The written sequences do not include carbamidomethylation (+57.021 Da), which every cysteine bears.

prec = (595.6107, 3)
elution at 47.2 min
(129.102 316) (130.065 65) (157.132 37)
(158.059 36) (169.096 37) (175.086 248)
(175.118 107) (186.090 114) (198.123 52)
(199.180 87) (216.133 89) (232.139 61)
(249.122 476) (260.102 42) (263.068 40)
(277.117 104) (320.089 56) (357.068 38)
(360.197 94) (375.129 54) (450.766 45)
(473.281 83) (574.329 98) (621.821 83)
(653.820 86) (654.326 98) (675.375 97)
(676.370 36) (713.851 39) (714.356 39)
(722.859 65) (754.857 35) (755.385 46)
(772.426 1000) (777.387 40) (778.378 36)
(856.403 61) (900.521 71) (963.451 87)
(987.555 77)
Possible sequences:
- FEW[+15.9949]GDM[+15.9949]SKPTTLQGR (prob. 90%)
Modifications: oxidation on W3 and oxidation on M6
Elemental formula: C77H117N21O26S
Monoisotopic mass: 1783.8199 Da
Intensity explained: 69%
Bonds covered: 11 of 14
Protein's organism: Nitrospira moscoviensis
Order taken from the database: F1-E2, G4-M6
Fragment assignments: 175.118 -> y1; 198.123 -> internal SK-H2O; 216.133 -> internal SK; 232.139 -> y2; 249.122 -> a2; 260.102 -> internal W[+15.9949]G; 263.068 -> internal DM[+15.9949]; 277.117 -> b2; 320.089 -> internal GDM[+15.9949]; 360.197 -> y3; 375.129 -> internal W[+15.9949]GD; 450.766 -> y8++; 473.281 -> y4; 574.329 -> y5; 621.821 -> y12-CH4SO++; 653.820 -> y12++; 654.326 -> y12++ 13C; 675.375 -> y6; 722.859 -> y13-CH4SO++; 754.857 -> y13++; 772.426 -> y7; 900.521 -> y8; 987.555 -> y9

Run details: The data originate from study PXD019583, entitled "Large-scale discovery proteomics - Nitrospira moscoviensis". The sample derives from Nitrospira moscoviensis. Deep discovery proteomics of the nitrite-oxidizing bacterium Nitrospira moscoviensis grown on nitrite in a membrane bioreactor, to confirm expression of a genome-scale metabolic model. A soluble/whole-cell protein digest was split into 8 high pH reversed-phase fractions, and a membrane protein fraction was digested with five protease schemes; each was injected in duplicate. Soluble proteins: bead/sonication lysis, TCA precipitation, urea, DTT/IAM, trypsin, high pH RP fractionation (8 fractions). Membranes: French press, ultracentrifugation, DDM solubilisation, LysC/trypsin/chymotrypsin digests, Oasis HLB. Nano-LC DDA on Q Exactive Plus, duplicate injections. Sample details: run type: fraction series; strain: M-1; genome: NZ_CP011801.1; material: cells; medium: NOB mineral salts medium with nitrite; setting: membrane bioreactor, steady state; extract: soluble protein fraction, high pH reversed-phase fractionated; fraction: high pH fraction 6. The digesting enzyme was trypsin.